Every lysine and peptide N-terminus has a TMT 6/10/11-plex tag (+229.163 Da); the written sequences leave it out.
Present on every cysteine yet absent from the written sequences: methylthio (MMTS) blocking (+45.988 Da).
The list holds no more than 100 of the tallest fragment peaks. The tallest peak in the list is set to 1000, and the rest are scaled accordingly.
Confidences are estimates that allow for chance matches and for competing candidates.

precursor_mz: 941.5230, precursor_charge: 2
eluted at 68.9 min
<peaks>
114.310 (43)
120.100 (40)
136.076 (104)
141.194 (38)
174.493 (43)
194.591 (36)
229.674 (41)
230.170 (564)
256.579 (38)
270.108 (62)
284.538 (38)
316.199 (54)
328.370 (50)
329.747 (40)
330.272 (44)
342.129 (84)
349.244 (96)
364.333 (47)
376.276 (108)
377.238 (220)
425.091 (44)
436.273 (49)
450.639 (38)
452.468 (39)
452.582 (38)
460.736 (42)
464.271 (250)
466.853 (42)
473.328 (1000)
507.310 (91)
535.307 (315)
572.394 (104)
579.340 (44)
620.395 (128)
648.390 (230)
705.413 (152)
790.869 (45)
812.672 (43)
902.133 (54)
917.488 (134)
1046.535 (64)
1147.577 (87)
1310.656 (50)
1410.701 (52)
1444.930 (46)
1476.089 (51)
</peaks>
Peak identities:
  376.276 y_1
  473.328 y_2
  572.394 y_3
  377.238 b_1
  464.271 b_2
  535.307 b_3
  648.390 b_4
  705.413 b_5
  917.488 b_7
  1046.535 b_8
  1147.577 b_9
  1310.656 b_10
  349.244 a_1
  436.273 a_2
  507.310 a_3
  620.395 a_4
  270.108 GPD internal
  342.129 PDE internal
  136.076 imm(Y)
  230.170 cleaved tag
Proposed sequence: FSALGPDETYVPK
Confidence in the match: 99%
Modifications: only the fixed ones; Mass error: +1.3 ppm; Matched intensity: 78%; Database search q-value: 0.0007; Organism: Oryctolagus cuniculus; Residues whose order the peaks leave open: P6-D7

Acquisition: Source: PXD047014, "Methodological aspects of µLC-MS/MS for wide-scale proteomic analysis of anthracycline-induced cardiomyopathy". This one is from Oryctolagus cuniculus. Experimental condition: strain: New Zealand White; material: left ventricular myocardium; tmt channels: daunorubicin-treated and saline control, 3 animals each. Peptides were produced with trypsin as the protease. Instrument = Q Exactive; fragmentation = HCD.